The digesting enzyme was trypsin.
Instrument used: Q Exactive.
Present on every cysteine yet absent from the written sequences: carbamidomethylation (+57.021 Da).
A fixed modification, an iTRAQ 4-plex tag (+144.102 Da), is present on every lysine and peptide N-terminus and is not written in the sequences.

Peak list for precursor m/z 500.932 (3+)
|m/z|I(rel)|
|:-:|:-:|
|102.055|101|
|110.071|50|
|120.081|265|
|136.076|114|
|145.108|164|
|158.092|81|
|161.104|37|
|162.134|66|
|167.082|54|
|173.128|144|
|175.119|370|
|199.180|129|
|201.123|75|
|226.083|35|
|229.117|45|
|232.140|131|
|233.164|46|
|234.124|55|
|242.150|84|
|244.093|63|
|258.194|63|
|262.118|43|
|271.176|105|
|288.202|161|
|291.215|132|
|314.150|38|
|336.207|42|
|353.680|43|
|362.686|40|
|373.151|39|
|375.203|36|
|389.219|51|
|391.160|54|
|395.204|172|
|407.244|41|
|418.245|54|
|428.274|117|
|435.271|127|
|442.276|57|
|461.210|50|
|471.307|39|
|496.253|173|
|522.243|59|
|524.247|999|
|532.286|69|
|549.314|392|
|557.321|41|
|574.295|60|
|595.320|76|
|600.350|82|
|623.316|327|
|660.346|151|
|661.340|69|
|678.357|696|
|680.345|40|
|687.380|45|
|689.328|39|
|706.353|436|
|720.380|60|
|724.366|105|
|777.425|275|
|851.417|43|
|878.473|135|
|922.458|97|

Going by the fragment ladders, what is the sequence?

The precursor appears at m/z 500.932 with charge 3+; its neutral mass is 1499.774 Da.

Here is the y series, read from the C-terminus and starting from water plus a proton (19.018):
y1 175.119: +156.101 = R
y2 288.202: +113.083 = L/I
y3 435.271: +147.069 = F
y4 549.314: +114.043 = N
y5 678.357: +129.043 = E
y6 777.425: +99.068 = V
y7 878.473: +101.048 = T
Last y ion to MH+: 622.31 = a gap (residues unknown)

b-ion series, N-terminus onward, starting at 1.007 (a proton):
b1 232.140: +231.133 = S with the terminal +144.10
b2 395.204: +163.064 = Y
b3 524.247: +129.043 = E
b4 623.316: +99.069 = V
b5 724.366: +101.050 = T

The sequence assigned to this spectrum is SYEVTVENFLR, and its computed mass is 1499.774 Da. The mass differences alone cannot distinguish L from I.

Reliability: near certain, 99%
Peak assignments: 102.055 imm. E | 120.081 imm. F | 136.076 imm. Y | 145.108 cleaved tag | 158.092 y1-NH3 | 173.128 int(VT-CO) | 175.119 y1 | 201.123 int(VT) | 226.083 int(EN-H2O) | 229.117 int(EV) | 232.140 b1 | 234.124 int(NF-CO) | 244.093 int(EN) | 262.118 int(NF) | 271.176 y2-NH3 | 288.202 y2 | 373.151 int(ENF-H2O) | 375.203 int(NFL) | 389.219 y6²⁺ | 391.160 int(ENF) | 395.204 b2 | 418.245 y3-NH3 | 435.271 y3 | 496.253 a3 | 524.247 b3 | 532.286 y4-NH3 | 549.314 y4 | 595.320 a4 | 623.316 b4 | 660.346 y5-H2O | 678.357 y5 | 706.353 b5-H2O | 724.366 b5 | 777.425 y6 | 878.473 y7